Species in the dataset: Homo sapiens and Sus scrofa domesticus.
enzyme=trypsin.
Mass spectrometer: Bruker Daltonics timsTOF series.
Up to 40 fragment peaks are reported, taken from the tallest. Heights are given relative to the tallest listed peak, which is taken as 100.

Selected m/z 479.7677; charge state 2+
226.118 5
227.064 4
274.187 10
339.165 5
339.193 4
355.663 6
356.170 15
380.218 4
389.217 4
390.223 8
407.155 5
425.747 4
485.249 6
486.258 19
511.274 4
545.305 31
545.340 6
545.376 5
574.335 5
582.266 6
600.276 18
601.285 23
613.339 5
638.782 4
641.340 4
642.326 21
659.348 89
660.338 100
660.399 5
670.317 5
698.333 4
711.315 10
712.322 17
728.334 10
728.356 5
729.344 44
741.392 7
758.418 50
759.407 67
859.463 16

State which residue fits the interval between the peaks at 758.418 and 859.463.
The interval measures 101.045 and matches threonine (T), residue mass 101.048.

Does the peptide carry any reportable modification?
No.

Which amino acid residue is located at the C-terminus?
R, that is, arginine.

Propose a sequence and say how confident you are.
VTVNGVDVR
P(correct): 99%

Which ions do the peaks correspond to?
659.348 y6; 758.418 y7; 545.305 y5; 642.326 y6-NH3; 859.463 y8; 274.187 y2; 741.392 y7-NH3; 389.217 y3; 641.340 y6-H2O